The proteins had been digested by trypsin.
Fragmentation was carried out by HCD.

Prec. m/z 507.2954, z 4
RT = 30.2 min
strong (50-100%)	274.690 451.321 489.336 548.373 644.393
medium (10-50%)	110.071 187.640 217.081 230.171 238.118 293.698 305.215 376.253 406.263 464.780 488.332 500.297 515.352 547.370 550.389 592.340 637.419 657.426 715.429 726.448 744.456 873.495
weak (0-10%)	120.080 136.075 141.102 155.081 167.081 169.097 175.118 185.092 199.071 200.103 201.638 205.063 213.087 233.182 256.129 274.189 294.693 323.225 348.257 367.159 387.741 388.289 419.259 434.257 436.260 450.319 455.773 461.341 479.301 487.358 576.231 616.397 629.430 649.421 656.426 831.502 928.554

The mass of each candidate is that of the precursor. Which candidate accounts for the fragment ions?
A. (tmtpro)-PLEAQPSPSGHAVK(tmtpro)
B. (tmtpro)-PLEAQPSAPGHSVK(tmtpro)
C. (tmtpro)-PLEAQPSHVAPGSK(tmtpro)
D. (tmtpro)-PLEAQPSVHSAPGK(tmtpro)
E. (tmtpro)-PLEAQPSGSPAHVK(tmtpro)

Selected: B, (tmtpro)-PLEAQPSAPGHSVK(tmtpro). The number of matched b and y ions is 7 for A, 12 for B, 6 for C, 6 for D and 7 for E.

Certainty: firm, 99%
Peak assignments: {"imm. H": 110.071, "int PSA-H2O": 238.118, "int PSA": 256.129, "whole tag": 305.215, "y(4)²⁺": 387.741, "y(1)": 451.321, "y(6)-H2O²⁺": 455.773, "y(6)²⁺": 464.780, "a(2)": 487.358, "y(7)²⁺": 500.297, "b(2)": 515.352, "y(2)": 550.389, "y(9)²⁺": 592.340, "a(3)": 616.397, "y(3)": 637.419, "b(3)": 644.393, "b(4)": 715.429, "y(5)": 831.502, "y(6)": 928.554}